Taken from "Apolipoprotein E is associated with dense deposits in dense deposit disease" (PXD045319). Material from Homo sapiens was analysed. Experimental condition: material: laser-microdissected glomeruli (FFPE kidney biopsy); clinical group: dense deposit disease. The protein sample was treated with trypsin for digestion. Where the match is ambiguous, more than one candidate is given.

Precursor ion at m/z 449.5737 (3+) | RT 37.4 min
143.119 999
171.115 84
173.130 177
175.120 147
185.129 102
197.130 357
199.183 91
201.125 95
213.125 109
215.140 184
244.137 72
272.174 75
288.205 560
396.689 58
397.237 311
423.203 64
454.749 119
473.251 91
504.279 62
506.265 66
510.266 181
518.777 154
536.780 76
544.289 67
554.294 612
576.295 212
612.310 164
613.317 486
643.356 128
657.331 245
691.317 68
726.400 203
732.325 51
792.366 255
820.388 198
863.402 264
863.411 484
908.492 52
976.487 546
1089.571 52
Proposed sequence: [Carbamidomethyl]-LSIIATDHTYR
P(correct): 0.75
Alternatives: none
Annotated peaks:
143.119  a1+
171.115  b1+
175.120  y1+
396.689  y6++
423.203  y7-H2O++
454.749  b8++
536.780  y9-NH3++
576.295  y4+
691.317  y5+
792.366  y6+
863.402  y7+
908.492  b8+
976.487  y8+
1089.571  y9+